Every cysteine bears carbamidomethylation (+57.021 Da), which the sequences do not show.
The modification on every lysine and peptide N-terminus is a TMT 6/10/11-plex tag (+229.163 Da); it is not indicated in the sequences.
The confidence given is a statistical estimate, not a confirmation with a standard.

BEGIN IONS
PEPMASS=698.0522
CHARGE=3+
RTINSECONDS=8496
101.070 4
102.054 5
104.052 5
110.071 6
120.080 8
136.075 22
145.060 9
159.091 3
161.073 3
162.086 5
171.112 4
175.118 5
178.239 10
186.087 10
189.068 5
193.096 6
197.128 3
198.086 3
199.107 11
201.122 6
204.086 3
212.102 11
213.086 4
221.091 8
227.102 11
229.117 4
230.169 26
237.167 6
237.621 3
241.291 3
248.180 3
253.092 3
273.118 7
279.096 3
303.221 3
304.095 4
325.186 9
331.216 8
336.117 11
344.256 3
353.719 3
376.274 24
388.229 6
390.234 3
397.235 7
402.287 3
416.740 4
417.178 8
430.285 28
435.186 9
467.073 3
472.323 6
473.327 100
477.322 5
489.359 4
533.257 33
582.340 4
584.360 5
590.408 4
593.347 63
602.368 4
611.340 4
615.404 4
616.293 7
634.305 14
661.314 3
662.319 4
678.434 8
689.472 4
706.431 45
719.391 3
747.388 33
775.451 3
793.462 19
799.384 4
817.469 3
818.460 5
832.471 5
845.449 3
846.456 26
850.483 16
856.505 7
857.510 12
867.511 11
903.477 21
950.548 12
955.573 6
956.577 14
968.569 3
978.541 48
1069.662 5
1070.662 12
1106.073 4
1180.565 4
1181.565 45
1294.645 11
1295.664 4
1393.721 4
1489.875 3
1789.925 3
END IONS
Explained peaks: {"376.274": "y1", "473.327": "y2", "237.167": "y2(2+)", "602.368": "y3", "533.257": "b3", "634.305": "b4", "747.388": "b5", "846.456": "b6", "903.477": "b7", "1181.565": "b9", "1294.645": "b10", "1393.721": "b11", "584.360": "y3-H2O", "616.293": "b4-H2O", "390.234": "a2", "719.391": "a5", "818.460": "a6", "336.117": "internal GYD", "435.186": "internal VGYD", "102.054": "E immonium", "104.052": "M immonium", "136.075": "Y immonium", "230.169": "whole tag"}
Sequence: GMN[Deamidated]TLVGYDLVPEPK, very likely
PTMs: deamidation on N3
Formula: C89[13C]8H156N18[15N]2O28S
Monoisotopic mass: 2091.1328 Da
Share of listed intensity explained: 41%
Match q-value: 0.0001
From protein: Cytochrome c oxidase subunit 5A, mitochondrial (COX5A, A0ABI7ZZQ5)
Protein positions: 75-89
Protein's organism: Felis catus
Measured neutral mass: 2091.135 Da
Order not fixed by the main ion series: G1-N3, Y8-D9

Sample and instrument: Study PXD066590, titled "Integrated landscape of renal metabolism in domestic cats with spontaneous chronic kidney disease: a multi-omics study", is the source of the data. The analysed material came from Felis catus. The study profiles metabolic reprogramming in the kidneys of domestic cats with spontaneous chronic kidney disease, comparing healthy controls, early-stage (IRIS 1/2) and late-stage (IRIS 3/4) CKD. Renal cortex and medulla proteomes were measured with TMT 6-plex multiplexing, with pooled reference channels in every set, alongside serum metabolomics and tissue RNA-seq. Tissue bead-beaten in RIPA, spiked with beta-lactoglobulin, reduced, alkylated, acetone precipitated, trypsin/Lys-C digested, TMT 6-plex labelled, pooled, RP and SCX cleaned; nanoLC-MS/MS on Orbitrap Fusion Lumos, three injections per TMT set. The sample: material: kidney cortex. Digestion was done with trypsin. The measurements were made on Orbitrap Fusion Lumos.